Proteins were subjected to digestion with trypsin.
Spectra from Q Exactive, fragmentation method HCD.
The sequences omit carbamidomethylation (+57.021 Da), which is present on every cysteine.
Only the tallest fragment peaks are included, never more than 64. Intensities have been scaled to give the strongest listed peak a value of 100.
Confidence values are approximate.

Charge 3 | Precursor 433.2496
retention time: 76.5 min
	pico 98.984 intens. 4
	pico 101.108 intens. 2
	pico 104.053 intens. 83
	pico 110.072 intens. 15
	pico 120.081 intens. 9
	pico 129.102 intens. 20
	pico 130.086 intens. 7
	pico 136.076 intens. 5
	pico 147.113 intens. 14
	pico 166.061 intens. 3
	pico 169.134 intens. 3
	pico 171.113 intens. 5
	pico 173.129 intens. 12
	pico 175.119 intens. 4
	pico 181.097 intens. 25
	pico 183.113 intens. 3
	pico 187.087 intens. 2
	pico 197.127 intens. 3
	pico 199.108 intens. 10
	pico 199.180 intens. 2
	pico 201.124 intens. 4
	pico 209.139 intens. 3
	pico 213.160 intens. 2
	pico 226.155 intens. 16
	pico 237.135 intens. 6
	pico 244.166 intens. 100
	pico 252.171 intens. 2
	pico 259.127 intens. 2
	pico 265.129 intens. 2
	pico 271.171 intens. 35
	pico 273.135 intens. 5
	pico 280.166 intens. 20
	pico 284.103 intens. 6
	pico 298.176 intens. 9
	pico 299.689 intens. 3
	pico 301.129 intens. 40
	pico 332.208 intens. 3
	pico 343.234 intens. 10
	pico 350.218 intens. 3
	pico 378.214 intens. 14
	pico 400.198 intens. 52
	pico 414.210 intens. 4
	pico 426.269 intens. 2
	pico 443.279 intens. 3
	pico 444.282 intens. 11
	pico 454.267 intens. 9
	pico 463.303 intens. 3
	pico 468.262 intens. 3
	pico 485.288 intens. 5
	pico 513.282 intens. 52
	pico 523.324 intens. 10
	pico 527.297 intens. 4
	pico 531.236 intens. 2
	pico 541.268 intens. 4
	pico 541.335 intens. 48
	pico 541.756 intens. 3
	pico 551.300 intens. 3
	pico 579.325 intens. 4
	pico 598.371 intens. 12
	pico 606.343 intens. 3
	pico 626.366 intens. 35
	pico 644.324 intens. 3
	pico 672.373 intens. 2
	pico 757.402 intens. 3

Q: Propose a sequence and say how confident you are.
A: YHVLIMPTVPK
Estimated probability: 0.99
Next best: none close

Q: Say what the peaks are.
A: immonium K (101.108), immonium M (104.053), immonium H (110.072), y(1)-H2O (129.102), y(1)-NH3 (130.086), immonium Y (136.076), y(1) (147.113), int(VP-CO) (169.134), int(PT-CO) (171.113), int(TV-CO) (173.129), int(PT-H2O) (181.097), int(TV-H2O) (183.113), int(VP) (197.127), int(PT) (199.108), int(TV) (201.124), int(HV-CO) (209.139), int(VL) (213.160), y(2)-H2O (226.155), int(HV) (237.135), y(2) (244.166), y(5)²⁺ (271.171), a(2) (273.135), int(PTV-H2O) (280.166), int(PTV) (298.176), b(2) (301.129), y(3) (343.234), int(HVL) (350.218), b(3) (400.198), y(4)-H2O (426.269), y(4) (444.282), int(HVLI) (463.303), a(4) (485.288), b(4) (513.282), y(5)-H2O (523.324), y(5) (541.335), a(5) (598.371), b(5) (626.366), y(6) (672.373), b(6) (757.402)

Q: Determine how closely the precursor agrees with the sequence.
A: The error is +0.4 ppm, given a calculated m/z of 433.2494.